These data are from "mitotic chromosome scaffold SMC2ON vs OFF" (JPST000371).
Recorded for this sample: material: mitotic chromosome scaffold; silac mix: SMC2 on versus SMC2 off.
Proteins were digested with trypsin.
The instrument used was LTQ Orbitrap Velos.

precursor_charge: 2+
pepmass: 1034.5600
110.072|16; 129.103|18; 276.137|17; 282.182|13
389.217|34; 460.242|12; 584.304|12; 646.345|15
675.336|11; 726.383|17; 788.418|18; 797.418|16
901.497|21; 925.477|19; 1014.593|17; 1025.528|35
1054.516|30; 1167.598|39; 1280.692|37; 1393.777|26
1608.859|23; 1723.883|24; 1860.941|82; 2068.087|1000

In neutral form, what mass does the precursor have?
In daltons, 2067.105, from (m/z − 1.00728) × 2.

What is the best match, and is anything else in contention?
AK[Label:13C(6)15N(2)]HDSQLLLEQAAASTNPR[Label:13C(6)15N(4)]
Probability: 90%

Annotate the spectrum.
Imm-H (110.072), y(2) (282.182), b(4) (460.242), y(5) (584.304), b(6) (675.336), y(7) (726.383), b(7) (788.418), y(8) (797.418), b(8) (901.497), y(9) (925.477), b(9) (1014.593), p-18^2+ (1025.528), y(10) (1054.516), y(11) (1167.598), y(12) (1280.692), y(13) (1393.777), y(15) (1608.859), y(16) (1723.883), y(17) (1860.941), p (2068.087)

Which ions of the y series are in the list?
y2, y5, y7, y8, y9, y10, y11, y12, y13, y15, y16 and y17.